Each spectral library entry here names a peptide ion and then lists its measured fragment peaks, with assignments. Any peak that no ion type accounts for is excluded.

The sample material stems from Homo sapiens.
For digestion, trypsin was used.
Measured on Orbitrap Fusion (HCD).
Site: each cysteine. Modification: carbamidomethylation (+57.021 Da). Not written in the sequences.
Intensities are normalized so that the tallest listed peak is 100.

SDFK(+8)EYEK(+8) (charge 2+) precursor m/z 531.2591
```text
peak 120.081 72.7 = immonium F
peak 136.076 40.4 = immonium Y
peak 137.116 100.0 = y1-H2O
peak 155.128 51.7 = y1
peak 175.071 30.7 = a2
peak 203.065 26.8 = b2
peak 266.159 26.7 = y2-H2O
peak 284.172 28.2 = y2
peak 430.231 90.4 = y6^2
peak 447.232 29.2 = y3
peak 487.743 13.2 = y7^2
peak 488.246 13.7 = y7^2 iso1
peak 522.254 20.0 = precursor-H2O^2
peak 558.265 37.1 = y4-H2O
peak 576.276 72.8 = y4
peak 597.278 14.8 = b5-H2O
peak 615.286 25.5 = b5
peak 694.373 12.1 = y5-H2O
peak 712.386 94.5 = y5
peak 778.346 15.5 = b6
peak 841.447 12.2 = y6-H2O
peak 859.453 64.5 = y6
```
Conf.: very high

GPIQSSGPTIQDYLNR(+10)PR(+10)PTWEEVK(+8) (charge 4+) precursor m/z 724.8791
```text
peak 127.087 70.3 = a2
peak 137.116 17.2 = y1-H2O
peak 155.082 77.0 = b2
peak 155.126 25.0 = y1
peak 240.170 12.9 = a3
peak 254.195 42.7 = y2
peak 268.164 20.7 = b3
peak 339.204 13.9 = int. PIQ
peak 396.224 12.2 = b4
peak 757.403 24.5 = y18^3
peak 776.407 21.0 = y19^3
peak 805.414 25.8 = y20^3
peak 834.431 47.2 = y21^3
peak 834.765 100.0 = y21^3 iso1
peak 858.475 34.5 = y13^2
peak 877.113 19.7 = y22^3
peak 971.489 19.5 = y15-NH3^2
peak 980.011 25.2 = y15^2
peak 1036.559 12.4 = y16^2
peak 1087.077 15.1 = y17^2
peak 1135.597 22.9 = y18^2
peak 1164.120 17.0 = y19^2
peak 1164.623 39.6 = y19^2 iso1
peak 1207.618 24.0 = y20^2
peak 1208.125 48.2 = y20^2 iso1
peak 1251.130 16.8 = y21^2
```
Conf.: very high

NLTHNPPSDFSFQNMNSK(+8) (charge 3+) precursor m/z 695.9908
```text
peak 120.081 100.0 = immonium F
peak 200.139 28.2 = a2
peak 202.082 9.0 = int. NS
peak 207.112 16.4 = int. FS-CO
peak 228.134 7.3 = b2
peak 235.107 11.1 = int. FS
peak 239.113 9.5 = int. TH
peak 243.109 7.9 = int. QN
peak 339.175 6.9 = b6^2
peak 353.158 9.4 = int. THN
peak 356.202 16.8 = y3
peak 397.172 10.6 = int. PPSD
peak 466.237 15.5 = b4
peak 487.246 6.9 = y4
peak 552.286 12.9 = a5
peak 580.283 68.8 = b5
peak 584.268 8.1 = y5-NH3
peak 601.287 41.5 = y5
peak 677.339 9.6 = b6
peak 711.345 6.8 = y6-H2O
peak 712.319 31.3 = y6-NH3
peak 729.345 23.4 = y6
peak 876.412 28.7 = y7
peak 963.450 25.7 = y8
peak 976.441 32.2 = b9
peak 1106.508 8.0 = b10-NH3
peak 1110.522 8.2 = y9
peak 1192.534 8.6 = b11-H2O
```
Conf.: very high